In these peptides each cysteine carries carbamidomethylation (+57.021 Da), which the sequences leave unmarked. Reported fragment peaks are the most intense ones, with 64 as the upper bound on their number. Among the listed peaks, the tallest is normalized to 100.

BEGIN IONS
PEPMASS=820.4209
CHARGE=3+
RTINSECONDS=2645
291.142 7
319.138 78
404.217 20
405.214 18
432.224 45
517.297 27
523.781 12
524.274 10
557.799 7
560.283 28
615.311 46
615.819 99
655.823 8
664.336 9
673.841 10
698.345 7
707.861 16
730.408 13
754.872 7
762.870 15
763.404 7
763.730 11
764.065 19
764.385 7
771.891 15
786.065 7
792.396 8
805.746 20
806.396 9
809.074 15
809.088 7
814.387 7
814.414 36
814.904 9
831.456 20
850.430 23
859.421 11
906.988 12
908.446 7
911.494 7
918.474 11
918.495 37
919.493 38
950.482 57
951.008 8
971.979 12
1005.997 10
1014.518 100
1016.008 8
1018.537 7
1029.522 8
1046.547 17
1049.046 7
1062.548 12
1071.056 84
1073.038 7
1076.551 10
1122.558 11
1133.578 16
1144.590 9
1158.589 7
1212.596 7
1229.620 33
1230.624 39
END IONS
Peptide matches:
#1 NGFIQSLKDDPSQSTN[Ammonia-loss]VLGEAKK: long shot, 20%
#2 NGFIQSLKDDPSQ[Ammonia-loss]STNVLGEAKK: long shot, 10%
#3 something else: likely, 70%
Explained peaks (top candidate): 291.142 = a3 | 319.138 = b3 | 432.224 = b4 | 560.283 = b5 | 814.414 = parent-H2O³⁺ | 850.430 = y16²⁺ | 950.482 = y18²⁺ | 1005.997 = y19-NH3²⁺ | 1014.518 = y19²⁺ | 1062.548 = y20-NH3²⁺ | 1071.056 = y20²⁺ | 1144.590 = y21²⁺

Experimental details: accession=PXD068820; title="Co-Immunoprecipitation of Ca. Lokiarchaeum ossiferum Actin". The sample derives from Candidatus Lokiarchaeum ossiferum. The sample: material: formaldehyde-crosslinked cell lysate; treatment: anti-Lokiactin antibody pull-down; extract: immunoprecipitation, on-bead digest. Digestion: trypsin. Source instrument: timsTOF HT.